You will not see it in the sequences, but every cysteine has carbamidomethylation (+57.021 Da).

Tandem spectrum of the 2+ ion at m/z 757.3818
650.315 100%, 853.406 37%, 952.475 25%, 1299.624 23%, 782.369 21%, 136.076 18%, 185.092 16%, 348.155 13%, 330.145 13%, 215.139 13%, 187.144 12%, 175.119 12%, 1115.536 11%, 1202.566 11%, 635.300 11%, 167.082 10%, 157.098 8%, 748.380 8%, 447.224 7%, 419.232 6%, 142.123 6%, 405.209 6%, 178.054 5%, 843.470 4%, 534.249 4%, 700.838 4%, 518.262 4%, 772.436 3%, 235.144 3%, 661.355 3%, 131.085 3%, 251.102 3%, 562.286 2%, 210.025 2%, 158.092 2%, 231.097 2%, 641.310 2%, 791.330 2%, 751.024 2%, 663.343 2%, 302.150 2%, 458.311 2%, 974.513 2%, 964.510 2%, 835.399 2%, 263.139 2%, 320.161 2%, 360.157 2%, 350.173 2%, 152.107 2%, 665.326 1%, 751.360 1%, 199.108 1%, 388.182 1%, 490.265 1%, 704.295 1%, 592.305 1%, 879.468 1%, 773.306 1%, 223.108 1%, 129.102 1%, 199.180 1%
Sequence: ITPSYVAFTETER
Confidence: 99%
Mods: none | Theoretical neutral mass: 1512.7460 Da | Precursor mass error: +2.0 ppm | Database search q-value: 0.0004 | Organism: Dictyostelium discoideum | Stretches of unproven order: T11-E12
Fragment annotation:
650.315 100% y11 2+, 853.406 37% y7, 952.475 25% y8, 1299.624 23% y11, 782.369 21% y6, 136.076 18% imm. Y, 185.092 16% internal PS, 348.155 13% internal PSY, 330.145 13% internal PSY-H2O, 215.139 13% b2, 187.144 12% a2, 175.119 12% y1, 1115.536 11% y9, 1202.566 11% y10, 635.300 11% y5, 167.082 10% internal PS-H2O, 157.098 8% internal PS-CO, 748.380 8% precursor-H2O 2+, 447.224 7% internal PSYV, 419.232 6% internal VAFT, 142.123 6% ?, 405.209 6% y3, 178.054 5% ?, 843.470 4% ?, 534.249 4% y4, 700.838 4% y12 2+, 518.262 4% internal PSYVA, 772.436 3% ?, 235.144 3% internal YV-CO, 661.355 3% b6, 131.085 3% ?, 251.102 3% internal SY, 562.286 2% b5, 210.025 2% ?, 158.092 2% y1-NH3, 231.097 2% internal TE, 641.310 2% y11-H2O 2+, 791.330 2% ?, 751.024 2% ?, 663.343 2% ?, 302.150 2% internal AFT-H2O, 458.311 2% ?, 974.513 2% ?, 964.510 2% ?, 835.399 2% y7-H2O, 263.139 2% internal YV, 320.161 2% internal AFT, 360.157 2% ?, 350.173 2% internal SYV, 152.107 2% ?, 665.326 1% internal PSYVAF, 751.360 1% ?, 199.108 1% internal TP, 388.182 1% y3-NH3, 490.265 1% ?, 704.295 1% ?, 592.305 1% ?, 879.468 1% b8, 773.306 1% ?, 223.108 1% internal SY-CO, 129.102 1% ?, 199.180 1% ?
Apparently also in the isolation window: TDRDESSPYAATMAAQDVALR, 3+, precursor 756.69. Ions: 458.311 y4 | 772.436 y7 | 843.470 y8 | 974.513 y9

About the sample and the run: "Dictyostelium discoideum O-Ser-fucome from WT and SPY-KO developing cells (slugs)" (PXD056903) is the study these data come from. Organism: Dictyostelium discoideum. Recorded for this sample: strain: AX3; genotype: wild type; treatment: immunoprecipitation with anti-O-Ser-fucose antibody; extract: anti-FOS immunoprecipitate. The proteins underwent trypsin digestion. Fragmentation by HCD; spectra measured on Q Exactive Plus.